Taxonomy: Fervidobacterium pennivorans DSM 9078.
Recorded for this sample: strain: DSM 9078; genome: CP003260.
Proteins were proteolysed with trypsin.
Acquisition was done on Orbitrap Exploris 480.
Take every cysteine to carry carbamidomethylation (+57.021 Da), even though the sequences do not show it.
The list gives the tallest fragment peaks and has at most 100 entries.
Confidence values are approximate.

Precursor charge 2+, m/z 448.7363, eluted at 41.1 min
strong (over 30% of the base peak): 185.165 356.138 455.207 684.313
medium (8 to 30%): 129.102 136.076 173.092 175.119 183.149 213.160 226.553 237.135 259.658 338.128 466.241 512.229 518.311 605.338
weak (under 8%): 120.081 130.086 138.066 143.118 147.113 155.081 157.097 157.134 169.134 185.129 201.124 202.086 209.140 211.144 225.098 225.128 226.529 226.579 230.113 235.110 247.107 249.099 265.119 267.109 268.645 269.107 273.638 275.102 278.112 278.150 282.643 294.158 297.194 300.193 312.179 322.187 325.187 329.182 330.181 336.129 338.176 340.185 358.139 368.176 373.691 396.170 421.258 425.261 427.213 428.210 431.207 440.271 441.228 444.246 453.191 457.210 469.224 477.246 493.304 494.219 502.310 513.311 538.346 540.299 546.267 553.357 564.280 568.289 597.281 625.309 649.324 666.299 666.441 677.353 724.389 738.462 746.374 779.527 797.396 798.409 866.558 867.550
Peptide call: VISMHVGPG, 99%
Mods: none; Formula: C39H65N11O11S; Calculated mass: 895.4586 Da; Error: -0.6 ppm; Intensity explained: 54%; Bonds covered: 7 of 8; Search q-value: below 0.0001; Neutral mass: 895.458 Da; Cleavage: one end was not made by the enzyme; Residues the ladder does not order: P8-G9
Peak annotations:
y2-H2O: 155.081
y2: 173.092
a2: 185.165
b2: 213.160
y3: 230.113
internal HVG: 294.158
b3: 300.193
y4: 329.182
internal SMH-H2O: 338.128
internal SMH: 356.138
internal MHV: 368.176
internal SMHV: 455.207
y5: 466.241
internal ISMH: 469.224
a5: 540.299
b5: 568.289
y6: 597.281
y7-H2O: 666.299
y7: 684.313
y8: 797.396